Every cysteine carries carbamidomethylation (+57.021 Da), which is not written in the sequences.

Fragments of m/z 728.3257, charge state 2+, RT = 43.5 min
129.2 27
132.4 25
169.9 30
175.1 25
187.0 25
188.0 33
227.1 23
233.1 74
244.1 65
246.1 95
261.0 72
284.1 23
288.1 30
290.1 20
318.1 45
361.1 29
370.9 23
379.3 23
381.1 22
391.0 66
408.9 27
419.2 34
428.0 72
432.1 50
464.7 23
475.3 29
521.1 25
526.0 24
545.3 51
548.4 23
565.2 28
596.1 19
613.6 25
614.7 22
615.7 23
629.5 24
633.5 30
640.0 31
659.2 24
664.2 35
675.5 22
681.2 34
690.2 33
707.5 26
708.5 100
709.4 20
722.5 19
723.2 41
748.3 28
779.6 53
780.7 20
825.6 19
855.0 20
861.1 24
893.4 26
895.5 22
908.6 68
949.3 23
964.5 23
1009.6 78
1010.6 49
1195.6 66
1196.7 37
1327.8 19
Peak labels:
175.1: y1 +R
246.1: y2 +A
361.1: y3 +D
432.1: y4 +A
545.3: y5 +I
708.5: y6 +Y
779.6: y7 +A
908.6: y8 +E
1009.6: y9 +T
1195.6: y11 +GE
261.0: b2 +ME
318.1: b3 +G
548.4: b5 +ET
748.3: b7 +EA
659.2: b6-H2O
893.4: b8-H2O
233.1: a2
290.1: a3
419.2: a4
709.4: y6 isotope
780.7: y7 isotope
1010.6: y9 isotope
1196.7: y11 isotope
Possible identities:
* MEGETEAYIADAR, probability 99%
PTMs: none; Formula: C60H94N16O24S; Calculated mass: 1454.6348 Da; Error: +1.4 ppm; Bonds covered: 11 of 12; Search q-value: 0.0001; Observed mass: 1454.637 Da

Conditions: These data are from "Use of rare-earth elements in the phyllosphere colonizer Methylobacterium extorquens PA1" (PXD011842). This one is from Methylorubrum extorquens PA1. Protease used: trypsin. Recorded with HCD fragmentation (instrument: Orbitrap Fusion). Expect fragment mass errors of up to 0.5 m/z.